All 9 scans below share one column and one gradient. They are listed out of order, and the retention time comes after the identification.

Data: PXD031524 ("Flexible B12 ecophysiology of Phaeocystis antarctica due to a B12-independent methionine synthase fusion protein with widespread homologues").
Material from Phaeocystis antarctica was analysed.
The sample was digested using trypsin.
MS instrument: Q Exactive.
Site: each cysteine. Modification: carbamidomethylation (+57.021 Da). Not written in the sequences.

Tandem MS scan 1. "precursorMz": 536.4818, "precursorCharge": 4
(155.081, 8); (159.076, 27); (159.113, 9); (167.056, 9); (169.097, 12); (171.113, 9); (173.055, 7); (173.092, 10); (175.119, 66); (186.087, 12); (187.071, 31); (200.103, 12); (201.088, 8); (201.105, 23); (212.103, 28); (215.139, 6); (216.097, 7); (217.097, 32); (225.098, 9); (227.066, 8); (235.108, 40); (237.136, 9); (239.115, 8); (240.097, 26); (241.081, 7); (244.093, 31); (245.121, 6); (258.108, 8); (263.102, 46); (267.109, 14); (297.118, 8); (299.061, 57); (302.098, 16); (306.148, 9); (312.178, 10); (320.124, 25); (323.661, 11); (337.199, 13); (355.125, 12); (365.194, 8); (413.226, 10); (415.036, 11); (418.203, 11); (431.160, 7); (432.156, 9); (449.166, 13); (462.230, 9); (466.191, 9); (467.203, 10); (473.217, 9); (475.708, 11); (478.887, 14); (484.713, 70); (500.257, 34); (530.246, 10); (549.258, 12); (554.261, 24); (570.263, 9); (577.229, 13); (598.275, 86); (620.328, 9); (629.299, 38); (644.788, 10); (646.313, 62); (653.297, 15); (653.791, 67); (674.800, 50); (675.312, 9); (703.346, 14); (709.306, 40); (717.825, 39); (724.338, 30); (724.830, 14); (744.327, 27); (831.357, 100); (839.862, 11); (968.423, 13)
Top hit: FDGEQDQQGGLHSDESTHR (near certain, 99%)
Fragment matches:
159.076  internal-GE-CO
171.113  internal-GL
173.055  internal-DG
175.119  y1
186.087  internal-QG
187.071  internal-GE
216.097  internal-QD-CO
225.098  internal-HS
235.108  a2
239.115  internal-TH
240.097  internal-EQ-H2O
244.093  internal-QD
258.108  internal-EQ
263.102  b2
302.098  internal-DGE
306.148  y5-H2O^2
312.178  y2
320.124  b3
365.194  internal-GGLH
413.226  y3
431.160  b4-H2O
449.166  b4
475.708  y8-H2O^2
484.713  y8^2
500.257  y4
577.229  b5
598.275  y11^2
629.299  y5
653.297  y12-H2O^2
653.791  y12-NH3^2
717.825  y13-NH3^2
744.327  y6
831.357  y7
968.423  y8
Retention time: 22.2 min

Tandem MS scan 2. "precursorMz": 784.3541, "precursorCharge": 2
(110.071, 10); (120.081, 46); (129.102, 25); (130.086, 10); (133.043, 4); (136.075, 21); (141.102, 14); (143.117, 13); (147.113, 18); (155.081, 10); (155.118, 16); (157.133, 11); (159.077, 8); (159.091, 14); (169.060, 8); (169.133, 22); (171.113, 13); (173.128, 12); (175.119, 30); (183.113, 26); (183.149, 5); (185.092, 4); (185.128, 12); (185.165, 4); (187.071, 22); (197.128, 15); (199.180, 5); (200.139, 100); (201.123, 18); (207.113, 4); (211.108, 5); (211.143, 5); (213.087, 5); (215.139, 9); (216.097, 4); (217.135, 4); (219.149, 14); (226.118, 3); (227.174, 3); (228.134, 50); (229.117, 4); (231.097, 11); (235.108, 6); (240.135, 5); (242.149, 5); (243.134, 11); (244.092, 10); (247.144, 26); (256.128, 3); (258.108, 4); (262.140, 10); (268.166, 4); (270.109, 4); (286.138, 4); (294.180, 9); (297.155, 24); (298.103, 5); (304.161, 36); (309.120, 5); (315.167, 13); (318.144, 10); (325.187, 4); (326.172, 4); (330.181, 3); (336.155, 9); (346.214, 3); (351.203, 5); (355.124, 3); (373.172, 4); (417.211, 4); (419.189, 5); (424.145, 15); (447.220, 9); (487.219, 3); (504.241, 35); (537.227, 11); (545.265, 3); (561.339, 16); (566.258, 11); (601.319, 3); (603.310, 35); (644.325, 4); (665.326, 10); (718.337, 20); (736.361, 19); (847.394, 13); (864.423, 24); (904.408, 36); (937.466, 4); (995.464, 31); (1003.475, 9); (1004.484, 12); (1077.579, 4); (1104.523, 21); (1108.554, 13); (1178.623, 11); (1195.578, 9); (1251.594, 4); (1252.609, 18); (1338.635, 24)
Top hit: EGEGSLMQAVFDER (near certain, 99%)
Fragment matches:
120.081  immonium F
159.077  a2
169.060  b2-H2O
175.119  y1
187.071  b2
244.092  internal-GEG
298.103  b3-H2O
304.161  y2
355.124  b4-H2O
419.189  y3
566.258  y4
665.326  y5
736.361  y6
847.394  y7-NH3
864.423  y7
995.464  y8
1108.554  y9
1195.578  y10
1252.609  y11
Probably co-isolated: NISFTVWDVGGQDK/2 at m/z 783.38, with y1 147.113, b2 228.134, y2 262.140, b3 315.167, y4 447.220, y5 504.241, y6 603.310, y7 718.337, y11 1251.594, y12 1338.635
Retention time: 84.6 min

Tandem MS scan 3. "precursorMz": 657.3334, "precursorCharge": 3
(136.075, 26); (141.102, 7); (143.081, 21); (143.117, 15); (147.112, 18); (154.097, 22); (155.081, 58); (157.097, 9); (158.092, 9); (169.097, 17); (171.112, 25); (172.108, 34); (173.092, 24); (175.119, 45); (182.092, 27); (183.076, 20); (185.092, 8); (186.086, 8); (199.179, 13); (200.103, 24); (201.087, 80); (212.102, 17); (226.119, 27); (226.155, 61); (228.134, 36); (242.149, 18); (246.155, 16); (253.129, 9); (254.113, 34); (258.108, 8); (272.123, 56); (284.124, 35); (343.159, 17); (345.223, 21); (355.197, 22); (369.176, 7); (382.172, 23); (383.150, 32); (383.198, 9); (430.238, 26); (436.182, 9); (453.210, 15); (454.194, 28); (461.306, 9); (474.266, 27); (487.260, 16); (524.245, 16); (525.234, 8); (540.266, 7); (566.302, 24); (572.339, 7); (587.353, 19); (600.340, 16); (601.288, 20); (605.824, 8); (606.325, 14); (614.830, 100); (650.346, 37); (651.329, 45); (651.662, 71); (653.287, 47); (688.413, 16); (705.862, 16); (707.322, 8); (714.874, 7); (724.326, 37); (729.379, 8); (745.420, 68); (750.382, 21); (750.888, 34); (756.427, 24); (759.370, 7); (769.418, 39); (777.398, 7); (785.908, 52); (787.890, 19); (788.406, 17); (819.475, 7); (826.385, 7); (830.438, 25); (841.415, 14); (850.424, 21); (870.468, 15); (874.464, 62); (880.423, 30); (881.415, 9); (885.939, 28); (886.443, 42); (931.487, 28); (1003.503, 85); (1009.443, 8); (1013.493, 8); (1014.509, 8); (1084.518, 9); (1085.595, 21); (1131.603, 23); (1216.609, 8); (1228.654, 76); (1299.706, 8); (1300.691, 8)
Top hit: QAAEAAEAPKEEGTIEVAR (near certain, 99%)
Fragment matches:
141.102  internal-AP-CO
143.081  internal-AA
158.092  y1-NH3
169.097  internal-AP
172.108  a2
173.092  internal-AE-CO
175.119  y1
182.092  b2-H2O
183.076  b2-NH3
200.103  b2
201.087  internal-AE
226.155  internal-PK
246.155  y2
253.129  b3-H2O
254.113  b3-NH3
272.123  internal-AAE
343.159  internal-AAEA
345.223  y3
355.197  internal-PKE
369.176  internal-AEAP
382.172  b4-H2O
383.150  b4-NH3
453.210  b5-H2O
454.194  b5-NH3
474.266  y4
524.245  b6-H2O
525.234  b6-NH3
566.302  y10^2
587.353  y5
605.824  y11-H2O^2
606.325  y11-NH3^2
614.830  y11^2
650.346  y12^2
651.329  p-H2O^3
651.662  p-NH3^3
653.287  b7-H2O
705.862  y13-H2O^2
714.874  y13^2
724.326  b8-H2O
745.420  y7
750.382  y14^2
750.888  y14^2 iso1
777.398  y15-NH3^2
785.908  y15^2
841.415  y16-H2O^2
850.424  y16^2
874.464  y8
885.939  y17^2
886.443  y17^2 iso1
1003.503  y9
1131.603  y10
1228.654  y11
1299.706  y12
Probably co-isolated: VAAAMNPSPTLNK/2 at m/z 657.35, with y1 147.112, b2 171.112, b3 242.149, y5 572.339, y7 756.427, y8 870.468
Retention time: 30.7 min

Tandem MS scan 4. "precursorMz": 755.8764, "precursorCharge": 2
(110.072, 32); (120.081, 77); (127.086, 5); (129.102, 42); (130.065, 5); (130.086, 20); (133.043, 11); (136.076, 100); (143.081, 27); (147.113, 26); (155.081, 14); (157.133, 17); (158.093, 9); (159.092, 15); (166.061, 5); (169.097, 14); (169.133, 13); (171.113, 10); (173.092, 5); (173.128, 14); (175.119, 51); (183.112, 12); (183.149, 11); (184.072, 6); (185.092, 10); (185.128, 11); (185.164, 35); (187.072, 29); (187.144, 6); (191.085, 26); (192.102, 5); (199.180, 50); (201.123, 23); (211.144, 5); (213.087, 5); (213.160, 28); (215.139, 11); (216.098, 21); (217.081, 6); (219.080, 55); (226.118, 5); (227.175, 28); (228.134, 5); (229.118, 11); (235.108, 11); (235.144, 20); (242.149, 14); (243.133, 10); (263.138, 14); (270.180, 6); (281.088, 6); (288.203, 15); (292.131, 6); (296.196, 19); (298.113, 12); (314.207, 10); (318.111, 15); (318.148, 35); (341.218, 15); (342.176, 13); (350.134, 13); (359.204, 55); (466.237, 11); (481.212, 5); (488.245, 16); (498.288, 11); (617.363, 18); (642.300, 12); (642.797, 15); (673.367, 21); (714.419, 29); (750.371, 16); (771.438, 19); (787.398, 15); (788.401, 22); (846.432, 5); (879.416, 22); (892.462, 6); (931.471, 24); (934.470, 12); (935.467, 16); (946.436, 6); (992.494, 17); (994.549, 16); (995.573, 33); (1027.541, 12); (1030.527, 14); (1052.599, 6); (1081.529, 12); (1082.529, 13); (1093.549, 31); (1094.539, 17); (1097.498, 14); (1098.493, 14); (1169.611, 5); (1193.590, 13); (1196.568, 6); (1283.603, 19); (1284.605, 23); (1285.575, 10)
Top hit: SMVYVCGPPPLYK (near certain, 99%)
Fragment matches:
129.102  y1-H2O
130.086  y1-NH3
133.043  immonium C(cam)
136.076  immonium Y
147.113  y1
191.085  a2
219.080  b2
318.148  b3
466.237  y8^2
481.212  b4
617.363  y5
714.419  y6
771.438  y7
931.471  y8
1030.527  y9
1193.590  y10
Retention time: 63.3 min

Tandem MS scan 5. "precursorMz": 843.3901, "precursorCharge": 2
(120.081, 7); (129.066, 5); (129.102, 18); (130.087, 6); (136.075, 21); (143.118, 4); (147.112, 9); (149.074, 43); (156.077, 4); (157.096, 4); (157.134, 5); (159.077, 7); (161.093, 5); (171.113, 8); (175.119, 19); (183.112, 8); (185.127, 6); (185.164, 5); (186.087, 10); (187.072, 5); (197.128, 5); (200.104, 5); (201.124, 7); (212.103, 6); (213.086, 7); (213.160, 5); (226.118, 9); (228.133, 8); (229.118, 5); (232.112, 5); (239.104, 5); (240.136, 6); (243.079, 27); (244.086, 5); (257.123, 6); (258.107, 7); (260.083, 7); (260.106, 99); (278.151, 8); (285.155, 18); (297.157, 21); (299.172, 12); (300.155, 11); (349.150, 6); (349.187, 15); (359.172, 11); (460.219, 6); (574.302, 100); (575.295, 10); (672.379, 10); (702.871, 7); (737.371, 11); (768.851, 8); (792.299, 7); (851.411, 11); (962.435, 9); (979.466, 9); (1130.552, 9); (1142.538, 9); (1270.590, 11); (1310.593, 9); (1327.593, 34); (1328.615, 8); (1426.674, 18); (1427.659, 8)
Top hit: MQVGQYQNYPQAMK (near certain, 99%)
Fragment matches:
129.102  y1-H2O
130.087  y1-NH3
136.075  immonium Y
147.112  y1
157.096  internal-VG
186.087  internal-GQ
200.104  internal-QA
226.118  internal-PQ
228.133  internal-QV
232.112  a2
243.079  b2-NH3
260.106  b2
278.151  y2
285.155  internal-QVG
297.157  internal-PQA
349.150  internal-GQY
349.187  y3
359.172  b3
460.219  y4-NH3
574.302  y5
737.371  y6
851.411  y7
962.435  y8-NH3
979.466  y8
1142.538  y9
1270.590  y10
1310.593  y11-NH3
1327.593  y11
1426.674  y12
Retention time: 44.4 min

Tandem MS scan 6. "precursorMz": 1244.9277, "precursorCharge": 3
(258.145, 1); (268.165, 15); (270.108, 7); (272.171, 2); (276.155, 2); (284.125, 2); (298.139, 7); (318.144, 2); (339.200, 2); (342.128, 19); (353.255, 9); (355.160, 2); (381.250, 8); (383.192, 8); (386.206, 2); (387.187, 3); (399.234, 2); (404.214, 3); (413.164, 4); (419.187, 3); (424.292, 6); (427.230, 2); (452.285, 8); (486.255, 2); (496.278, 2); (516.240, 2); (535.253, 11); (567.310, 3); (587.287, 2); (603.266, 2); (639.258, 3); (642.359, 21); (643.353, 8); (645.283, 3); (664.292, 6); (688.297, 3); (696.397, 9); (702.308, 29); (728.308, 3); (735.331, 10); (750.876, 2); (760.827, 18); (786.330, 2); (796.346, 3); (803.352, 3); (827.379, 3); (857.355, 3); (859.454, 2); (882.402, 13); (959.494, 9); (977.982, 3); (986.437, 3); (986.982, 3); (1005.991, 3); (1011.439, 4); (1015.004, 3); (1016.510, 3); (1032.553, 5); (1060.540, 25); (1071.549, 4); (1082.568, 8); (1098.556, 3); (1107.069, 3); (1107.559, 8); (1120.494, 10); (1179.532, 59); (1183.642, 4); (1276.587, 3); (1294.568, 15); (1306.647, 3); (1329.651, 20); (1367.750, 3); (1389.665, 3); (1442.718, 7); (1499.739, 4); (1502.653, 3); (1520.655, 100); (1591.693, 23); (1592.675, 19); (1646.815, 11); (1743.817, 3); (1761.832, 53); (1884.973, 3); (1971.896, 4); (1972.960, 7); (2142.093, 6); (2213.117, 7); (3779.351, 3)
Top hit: AETALRPGYTPGDLGFDPLGLAPEDPAEFAEMQEK (near certain, 99%)
Fragment matches:
258.145  y2-H2O
268.165  internal-PLG
270.108  internal-PGD
276.155  y2
284.125  b3-H2O
298.139  internal-APE
318.144  internal-PGY
339.200  internal-GLAP
342.128  internal-PED
355.160  b4-H2O
381.250  internal-PLGL
383.192  internal-PGDL
386.206  y3-H2O
387.187  y3-NH3
404.214  y3
413.164  internal-APED
452.285  internal-PLGLA
486.255  b5
535.253  y4
639.258  internal-PEDPAE
642.359  b6
645.283  internal-PAEFAE
664.292  y5
735.331  y6
760.827  y13^2
796.346  y14^2
882.402  y7
959.494  b9
977.982  b19-NH3^2
1005.991  b20-H2O^2
1011.439  y8
1015.004  b20^2
1060.540  b10
1071.549  b21^2
1098.556  b22-NH3^2
1107.069  b22^2
1179.532  y10
1294.568  y11
1329.651  b13
1442.718  b14
1499.739  b15
1502.653  y13-H2O
1520.655  y13
1591.693  y14
1646.815  b16
1743.817  b17-H2O
1761.832  b17
2142.093  b21
2213.117  b22
Retention time: 104.3 min

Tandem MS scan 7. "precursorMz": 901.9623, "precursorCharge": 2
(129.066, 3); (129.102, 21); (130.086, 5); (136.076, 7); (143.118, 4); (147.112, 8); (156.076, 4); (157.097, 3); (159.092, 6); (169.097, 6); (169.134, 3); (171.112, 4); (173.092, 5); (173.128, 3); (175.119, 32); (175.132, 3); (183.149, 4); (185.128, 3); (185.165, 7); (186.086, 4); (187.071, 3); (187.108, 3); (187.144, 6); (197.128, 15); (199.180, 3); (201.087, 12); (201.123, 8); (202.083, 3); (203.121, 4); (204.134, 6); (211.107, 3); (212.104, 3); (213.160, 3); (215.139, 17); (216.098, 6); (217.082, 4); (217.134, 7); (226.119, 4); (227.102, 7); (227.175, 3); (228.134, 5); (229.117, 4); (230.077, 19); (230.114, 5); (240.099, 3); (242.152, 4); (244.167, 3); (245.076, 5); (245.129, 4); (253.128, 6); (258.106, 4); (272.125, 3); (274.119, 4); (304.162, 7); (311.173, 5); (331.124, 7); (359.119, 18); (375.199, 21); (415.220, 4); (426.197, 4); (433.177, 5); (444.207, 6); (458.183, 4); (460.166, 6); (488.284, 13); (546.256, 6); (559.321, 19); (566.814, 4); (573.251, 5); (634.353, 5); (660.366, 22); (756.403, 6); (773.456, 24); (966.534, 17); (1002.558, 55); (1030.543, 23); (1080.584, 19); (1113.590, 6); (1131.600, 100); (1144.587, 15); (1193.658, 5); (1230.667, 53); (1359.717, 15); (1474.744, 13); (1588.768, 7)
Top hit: LTNDEVETQLTALAER (near certain, 99%)
Fragment matches:
173.092  internal-TA
175.119  y1
185.128  internal-AL
187.144  a2
197.128  b2-H2O
201.087  internal-AE
201.123  internal-EV-CO
202.083  internal-ND-CO
211.107  internal-EV-H2O
212.104  internal-TQ-H2O
215.139  b2
216.098  internal-TN
217.082  internal-DE-CO
229.117  internal-EV
230.077  internal-ND
230.114  internal-TQ
242.152  internal-QL
245.076  internal-DE
304.162  y2
311.173  b3-H2O
331.124  internal-TND
359.119  internal-NDE
375.199  y3
426.197  b4-H2O
444.207  b4
460.166  internal-TNDE
488.284  y4
559.321  y5
573.251  b5
660.366  y6
773.456  y7
1002.558  y9
1113.590  y10-H2O
1131.600  y10
1230.667  y11
1359.717  y12
1474.744  y13
1588.768  y14
Retention time: 79.0 min

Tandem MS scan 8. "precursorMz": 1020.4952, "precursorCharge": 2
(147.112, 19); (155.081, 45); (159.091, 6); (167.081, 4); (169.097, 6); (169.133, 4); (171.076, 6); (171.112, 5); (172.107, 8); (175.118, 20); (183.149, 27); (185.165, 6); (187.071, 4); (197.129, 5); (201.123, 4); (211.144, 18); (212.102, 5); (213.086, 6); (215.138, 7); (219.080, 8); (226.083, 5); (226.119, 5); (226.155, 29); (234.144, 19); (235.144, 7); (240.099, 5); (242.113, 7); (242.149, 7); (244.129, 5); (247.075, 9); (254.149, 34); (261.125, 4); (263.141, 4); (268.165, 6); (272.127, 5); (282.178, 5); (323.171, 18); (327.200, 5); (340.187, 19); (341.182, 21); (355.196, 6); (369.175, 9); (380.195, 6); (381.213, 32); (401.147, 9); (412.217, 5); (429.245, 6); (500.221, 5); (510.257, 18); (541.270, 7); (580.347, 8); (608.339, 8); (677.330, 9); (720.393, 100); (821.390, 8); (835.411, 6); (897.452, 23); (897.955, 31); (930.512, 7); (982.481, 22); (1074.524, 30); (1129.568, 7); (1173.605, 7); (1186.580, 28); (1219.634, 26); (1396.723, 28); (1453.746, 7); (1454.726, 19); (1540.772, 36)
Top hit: DMPGVSGPIGFFDPLEFSK (near certain, 99%)
Fragment matches:
147.112  y1
219.080  a2
226.119  internal-GVS-H2O
234.144  y2
242.113  internal-SGP
244.129  internal-GVS
247.075  b2
254.149  internal-PGV
268.165  internal-GPI
340.187  internal-PLE
341.182  internal-PGVS
355.196  internal-SGPI
381.213  y3
401.147  b4
500.221  b5
510.257  y4
677.330  internal-PIGFFD
720.393  y6
835.411  y7
897.452  y17^2
897.955  y17^2 iso1
982.481  y8
1129.568  y9
1186.580  y10
1396.723  y12
1453.746  y13
1540.772  y14
Retention time: 108.9 min

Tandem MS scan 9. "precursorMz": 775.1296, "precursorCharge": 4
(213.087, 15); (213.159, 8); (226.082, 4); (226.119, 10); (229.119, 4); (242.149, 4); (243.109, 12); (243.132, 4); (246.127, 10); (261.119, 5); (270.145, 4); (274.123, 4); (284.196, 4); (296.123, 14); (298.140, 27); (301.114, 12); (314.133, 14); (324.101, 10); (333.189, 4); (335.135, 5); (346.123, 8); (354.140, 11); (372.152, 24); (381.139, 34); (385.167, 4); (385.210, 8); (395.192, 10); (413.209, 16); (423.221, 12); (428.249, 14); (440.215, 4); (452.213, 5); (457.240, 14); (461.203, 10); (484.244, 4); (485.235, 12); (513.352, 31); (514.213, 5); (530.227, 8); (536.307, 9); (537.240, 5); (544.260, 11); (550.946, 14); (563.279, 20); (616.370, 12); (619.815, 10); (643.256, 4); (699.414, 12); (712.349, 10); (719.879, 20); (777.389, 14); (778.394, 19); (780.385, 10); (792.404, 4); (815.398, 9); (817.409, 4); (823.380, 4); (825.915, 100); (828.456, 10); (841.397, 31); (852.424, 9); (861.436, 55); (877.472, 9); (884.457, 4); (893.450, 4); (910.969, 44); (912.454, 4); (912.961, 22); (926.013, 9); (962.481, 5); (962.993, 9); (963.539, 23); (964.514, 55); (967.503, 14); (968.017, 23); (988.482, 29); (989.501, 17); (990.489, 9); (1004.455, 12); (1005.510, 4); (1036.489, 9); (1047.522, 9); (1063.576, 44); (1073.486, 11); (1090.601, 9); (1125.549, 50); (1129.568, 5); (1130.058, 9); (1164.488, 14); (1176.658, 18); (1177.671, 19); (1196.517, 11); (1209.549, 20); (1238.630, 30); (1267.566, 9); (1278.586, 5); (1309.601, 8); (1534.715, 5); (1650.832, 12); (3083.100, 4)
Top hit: VVETDPAEYCIVAPDTVIHCEGEPIKR (near certain, 99%)
Fragment matches:
213.087  internal-DP
213.159  internal-IV
229.119  internal-VE
246.127  internal-CI-CO
274.123  internal-CI
284.196  internal-IVA
296.123  internal-TDP-H2O
298.140  internal-PAE
314.133  internal-TDP
324.101  internal-YC
346.123  internal-ETD
461.203  internal-PAEY
513.352  y4
544.260  b5
550.946  y14^3
563.279  y9^2
619.815  y10^2
699.414  y6
712.349  b7
719.879  y12^2
777.389  y13^2
817.409  y14-NH3^2
823.380  b8-H2O
825.915  y14^2
828.456  y7
841.397  b8
852.424  y15-H2O^2
861.436  y15^2
910.969  y16^2
967.503  y17^2
988.482  y8
1004.455  b9
1047.522  y18^2
1125.549  y9
1164.488  b10
1238.630  y10
1650.832  y14
Retention time: 72.3 min